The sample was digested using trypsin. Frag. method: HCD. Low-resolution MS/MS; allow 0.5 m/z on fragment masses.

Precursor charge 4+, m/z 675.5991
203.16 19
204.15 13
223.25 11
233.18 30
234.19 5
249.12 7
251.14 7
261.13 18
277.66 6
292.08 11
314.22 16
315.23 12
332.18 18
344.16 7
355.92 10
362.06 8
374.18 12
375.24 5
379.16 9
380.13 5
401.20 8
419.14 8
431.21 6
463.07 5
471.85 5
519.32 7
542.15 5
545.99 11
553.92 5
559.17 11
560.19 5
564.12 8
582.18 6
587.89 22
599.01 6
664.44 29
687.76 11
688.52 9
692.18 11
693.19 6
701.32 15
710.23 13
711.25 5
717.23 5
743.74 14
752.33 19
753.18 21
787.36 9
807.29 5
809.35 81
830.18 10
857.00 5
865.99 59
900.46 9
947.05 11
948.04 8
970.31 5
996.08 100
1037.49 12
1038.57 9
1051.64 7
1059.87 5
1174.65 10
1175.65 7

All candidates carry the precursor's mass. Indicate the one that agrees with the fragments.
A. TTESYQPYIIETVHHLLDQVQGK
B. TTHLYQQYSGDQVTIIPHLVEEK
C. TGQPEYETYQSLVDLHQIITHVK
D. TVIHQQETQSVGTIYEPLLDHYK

Select A (TTESYQPYIIETVHHLLDQVQGK).

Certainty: very strong
Interpreted peaks: 809.35 (y14^2) | 587.89 (y10^2) | 203.16 (b2) | 752.33 (y13^2) | 332.18 (y3 or b3) | 314.22 (b3-H2O or y3-H2O) | 710.23 (b6) | 1037.49 (y9) | 559.17 (y5) | 692.18 (b6-H2O) | 687.76 (y12^2) | 947.05 (y16^2) | 1174.65 (y10) | 1038.57 (y9 M+1) | 900.46 (y8 or b15^2) | 787.36 (y7) | 564.12 (b5-H2O) | 401.20 (b4-H2O) | 419.14 (b4) | 1175.65 (y10 M+1) | 519.32 (y9^2) | 582.18 (b5) | 431.21 (y4) | 711.25 (b6 M+1) | 1059.87 (y18^2) | 807.29 (b7) | 560.19 (y5 M+1) | 970.31 (b8)